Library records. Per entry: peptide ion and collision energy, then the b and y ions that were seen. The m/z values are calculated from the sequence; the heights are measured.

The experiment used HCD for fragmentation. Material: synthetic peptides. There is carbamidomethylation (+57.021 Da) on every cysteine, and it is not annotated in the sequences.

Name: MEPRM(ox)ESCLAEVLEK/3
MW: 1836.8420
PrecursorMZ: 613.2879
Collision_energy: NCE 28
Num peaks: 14
147.11 5 y1
261.09 26 b2
276.16 4 y2
389.24 9 y3
439.18 2 b7++
488.31 4 y4
519.20 3 b8++
617.35 4 y5
675.78 3 b11++
688.39 25 y6
789.39 100 y13++
801.47 11 y7
853.91 9 y14++
1037.38 5 b8

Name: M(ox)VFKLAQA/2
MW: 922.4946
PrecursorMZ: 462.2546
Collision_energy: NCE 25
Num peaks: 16
218.11 20 y2
247.11 47 b2
289.15 6 y3
318.18 1 b5++
339.20 1 y6++
353.70 9 b6++
394.18 15 b3
402.23 5 y4
417.73 32 b7++
522.27 5 b4
530.33 16 y5
635.36 12 b5
677.40 100 y6
706.40 34 b6
776.47 11 y7
834.45 8 b7

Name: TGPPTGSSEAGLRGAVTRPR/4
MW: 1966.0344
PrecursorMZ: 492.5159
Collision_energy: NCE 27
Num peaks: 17
159.08 4 b2
256.13 4 b3
385.24 8 y11+++
457.26 1 y13+++
486.27 3 y14+++
505.28 13 y15+++
538.96 13 y16+++
565.96 2 b18+++
571.31 100 y17+++
577.35 2 y11++
603.66 23 y18+++
622.67 2 y19+++
685.39 2 y13++
728.90 1 y14++
757.41 11 y15++
807.94 7 y16++
856.46 3 y17++

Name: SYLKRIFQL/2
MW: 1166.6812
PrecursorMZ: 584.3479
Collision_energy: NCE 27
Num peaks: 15
132.10 22 y1
251.10 77 b2
260.16 35 y2
364.19 17 b3
407.23 14 y3
459.30 100 y7++
518.80 69 b8++
540.83 29 y8++
648.38 22 b5
676.41 35 y5
761.47 28 b6
804.51 74 y6
908.54 66 b7
917.59 87 y7
1036.59 10 b8